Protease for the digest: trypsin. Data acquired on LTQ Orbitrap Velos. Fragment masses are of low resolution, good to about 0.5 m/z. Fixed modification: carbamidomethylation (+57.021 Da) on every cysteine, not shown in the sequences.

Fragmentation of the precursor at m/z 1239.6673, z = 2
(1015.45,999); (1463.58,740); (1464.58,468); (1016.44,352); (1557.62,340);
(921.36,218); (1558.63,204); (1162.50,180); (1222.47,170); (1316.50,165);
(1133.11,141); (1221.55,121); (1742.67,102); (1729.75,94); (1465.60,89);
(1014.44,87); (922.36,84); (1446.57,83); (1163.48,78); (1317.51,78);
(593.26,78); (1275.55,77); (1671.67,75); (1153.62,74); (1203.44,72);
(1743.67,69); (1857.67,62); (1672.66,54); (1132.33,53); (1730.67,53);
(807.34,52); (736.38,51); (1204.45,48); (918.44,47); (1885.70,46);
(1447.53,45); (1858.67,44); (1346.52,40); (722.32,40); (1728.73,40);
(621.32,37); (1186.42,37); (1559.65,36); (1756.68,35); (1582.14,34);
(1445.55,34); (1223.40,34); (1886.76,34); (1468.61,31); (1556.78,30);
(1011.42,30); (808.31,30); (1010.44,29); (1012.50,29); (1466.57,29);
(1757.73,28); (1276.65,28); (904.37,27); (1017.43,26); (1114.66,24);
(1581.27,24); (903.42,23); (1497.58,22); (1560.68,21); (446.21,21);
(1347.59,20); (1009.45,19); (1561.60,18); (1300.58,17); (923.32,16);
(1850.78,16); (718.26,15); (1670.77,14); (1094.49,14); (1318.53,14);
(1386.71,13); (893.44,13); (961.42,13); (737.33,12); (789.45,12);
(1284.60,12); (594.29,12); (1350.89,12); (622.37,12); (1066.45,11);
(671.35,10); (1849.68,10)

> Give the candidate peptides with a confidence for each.
LHLSGIDANPNALFPPVEFPAPR(+6)
Posterior probability: 99%

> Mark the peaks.
446.21 y4, 722.32 y6 +EF, 918.44 y8 +PV, 1015.45 y9 +P, 1162.50 y10 +F, 1275.55 y11 +L, 1346.52 y12 +A, 1557.62 y14 +PN, 1671.67 y15 +N, 1742.67 y16 +A, 1014.44 y19(2+) +GID, 621.32 b6, 736.38 b7 +D, 807.34 b8 +A, 921.36 b9 +N, 1132.33 b11 +PN, 1203.44 b12 +A, 1316.50 b13 +L, 1463.58 b14 +F, 1560.68 b15 +P, 1756.68 b17 +PV, 1885.70 b18 +E, 718.26 b7-18, 903.42 b9-18, 904.37 b9-17, 1186.42 b12-17, 1445.55 b14-18, 1446.57 b14-17, 622.37 b6 13C, 737.33 b7 13C, 808.31 b8 13C, 922.36 b9 13C, 1016.44 y9 13C, 1163.48 y10 13C, 1204.45 b12 13C, 1276.65 y11 13C, 1317.51 b13 13C, 1347.59 y12 13C, 1447.53 b14-17 13C, 1464.58 b14 13C, 1558.63 y14 13C, 1561.60 b15 13C, 1672.66 y15 13C, 1743.67 y16 13C, 1757.73 b17 13C, 1886.76 b18 13C

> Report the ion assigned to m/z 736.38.
The ion b7 gives the peak at m/z 736.38; it corresponds to the first 7 residues (LHLSGID), charge 1+.

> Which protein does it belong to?
Fatty acid synthase (FASN, P49327), residues 803 to 825.

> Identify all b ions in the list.
b6, b7, b8, b9, b11, b12, b13, b14, b15, b17 and b18.